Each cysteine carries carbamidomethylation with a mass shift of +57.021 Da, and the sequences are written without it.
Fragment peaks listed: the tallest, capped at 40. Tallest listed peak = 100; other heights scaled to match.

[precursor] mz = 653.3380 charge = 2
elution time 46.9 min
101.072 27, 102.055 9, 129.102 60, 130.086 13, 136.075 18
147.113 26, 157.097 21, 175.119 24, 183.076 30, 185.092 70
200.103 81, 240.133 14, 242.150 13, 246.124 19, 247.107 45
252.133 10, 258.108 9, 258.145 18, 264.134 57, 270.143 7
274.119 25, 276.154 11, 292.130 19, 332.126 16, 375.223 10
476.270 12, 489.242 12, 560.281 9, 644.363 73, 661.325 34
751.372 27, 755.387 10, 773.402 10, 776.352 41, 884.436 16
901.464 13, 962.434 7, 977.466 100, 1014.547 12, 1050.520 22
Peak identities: 101.072 (a1), 102.055 (Imm-E), 129.102 (y1-H2O), 130.086 (y1-NH3), 136.075 (Imm-Y), 147.113 (y1), 252.133 (internal PAT-H2O), 258.145 (y2-H2O), 264.134 (a2), 270.143 (internal PAT), 274.119 (b2-H2O), 276.154 (y2), 292.130 (b2), 375.223 (y3), 476.270 (y4), 644.363 (y6), 755.387 (y7-H2O), 773.402 (y7), 884.436 (y8-NH3), 901.464 (y8), 1014.547 (y9)
Suggested sequence: QYIQEPATVEK
Assignment confidence: 99%
Modified residues: none; Calculated mass: 1304.6612 Da; Bonds covered: 8 of 10; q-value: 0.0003; Measured neutral mass: 1304.661 Da

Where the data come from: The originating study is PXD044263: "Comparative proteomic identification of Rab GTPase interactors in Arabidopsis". This sample is of Arabidopsis thaliana origin. Conditions of this sample: strain: Col-0; material: roots; treatment: naphthyl acetic acid; dose: 5 µM; time: 3 days after treatment (17 days growth); medium: 0.3x Murashige and Skoog, 1% sucrose, liquid; extract: anti-GFP co-immunoprecipitation of crosslinked microsomes. Digestion: trypsin. Instrument for these spectra: Q Exactive.